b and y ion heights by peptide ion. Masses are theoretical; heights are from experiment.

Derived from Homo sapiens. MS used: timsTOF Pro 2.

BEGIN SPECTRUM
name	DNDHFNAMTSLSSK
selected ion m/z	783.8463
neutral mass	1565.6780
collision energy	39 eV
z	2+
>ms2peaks
234.145   89 = y2,
321.177   74 = y3,
434.261   65 = y4,
482.163   100 = b4,
521.293   57 = y5,
622.341   59 = y6,
629.231   95 = b5,
743.274   32 = b6,
753.381   46 = y7,
814.311   51 = b7,
824.418   54 = y8,
938.461   68 = y9,
945.352   43 = b8,
1085.530   32 = y10,
1333.548   28 = b12
END SPECTRUM

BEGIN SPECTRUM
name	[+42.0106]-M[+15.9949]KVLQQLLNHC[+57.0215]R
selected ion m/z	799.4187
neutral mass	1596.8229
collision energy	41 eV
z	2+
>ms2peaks
318.148   100 = b2,
417.217   80 = b3,
530.301   50 = b4,
658.359   42 = b5,
940.478   22 = y7,
1068.537   28 = y8,
1181.621   25 = y9,
1280.689   38 = y10
END SPECTRUM

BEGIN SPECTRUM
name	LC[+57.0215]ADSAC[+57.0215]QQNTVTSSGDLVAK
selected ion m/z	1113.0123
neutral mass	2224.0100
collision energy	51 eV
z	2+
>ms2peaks
430.302   100 = y4,
460.186   75 = b4,
545.329   76 = y5,
547.218   97 = b5,
602.351   84 = y6,
618.255   76 = b6,
689.383   94 = y7,
776.415   93 = y8,
778.286   100 = b7,
877.463   76 = y9,
906.344   70 = b8,
976.531   68 = y10,
1034.403   99 = b9,
1077.579   95 = y11,
1191.622   88 = y12,
1249.494   42 = b11,
1319.680   85 = y13,
1447.739   45 = y14
END SPECTRUM

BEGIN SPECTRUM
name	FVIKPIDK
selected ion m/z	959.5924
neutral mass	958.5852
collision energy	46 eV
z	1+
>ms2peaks
375.224   51 = y3,
472.277   54 = y4,
488.323   100 = b4,
600.372   83 = y5,
713.456   46 = y6,
813.487   74 = b7
END SPECTRUM